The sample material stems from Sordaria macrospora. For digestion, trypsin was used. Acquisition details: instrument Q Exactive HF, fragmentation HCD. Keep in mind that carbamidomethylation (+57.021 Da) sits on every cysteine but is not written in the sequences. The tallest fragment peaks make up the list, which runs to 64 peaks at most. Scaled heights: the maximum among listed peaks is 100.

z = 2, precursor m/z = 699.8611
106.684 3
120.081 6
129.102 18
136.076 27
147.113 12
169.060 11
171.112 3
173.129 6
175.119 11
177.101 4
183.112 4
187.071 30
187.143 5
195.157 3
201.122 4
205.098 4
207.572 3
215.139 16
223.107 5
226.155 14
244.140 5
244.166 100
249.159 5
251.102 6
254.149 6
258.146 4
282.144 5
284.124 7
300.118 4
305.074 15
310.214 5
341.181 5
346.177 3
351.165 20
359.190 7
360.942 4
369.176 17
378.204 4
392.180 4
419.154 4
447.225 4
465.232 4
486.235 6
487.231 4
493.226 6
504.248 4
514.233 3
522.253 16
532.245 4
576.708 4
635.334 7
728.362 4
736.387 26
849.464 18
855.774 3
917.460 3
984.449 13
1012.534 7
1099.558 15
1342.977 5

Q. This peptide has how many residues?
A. 12 residues in total.

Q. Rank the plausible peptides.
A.
1. EGLSYITIYDPK | confident

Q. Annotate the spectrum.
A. 129.102 y1-H2O | 136.076 immonium Y | 147.113 y1 | 169.060 b2-H2O | 171.112 int GL | 173.129 int LS-CO | 183.112 int LS-H2O | 187.071 b2 | 187.143 int IT-CO | 201.122 int LS | 215.139 int IT | 223.107 int SY-CO | 226.155 y2-H2O | 244.166 y2 | 251.102 int SY | 258.146 int GLS | 282.144 b3-H2O | 341.181 y3-H2O | 359.190 y3 | 369.176 b4-H2O | 378.204 int YIT | 392.180 int IYD | 465.232 int SYIT | 493.226 int TIYD | 504.248 y4-H2O | 522.253 y4 | 532.245 b5-H2O | 635.334 y5 | 736.387 y6 | 849.464 y7 | 1012.534 y8 | 1099.558 y9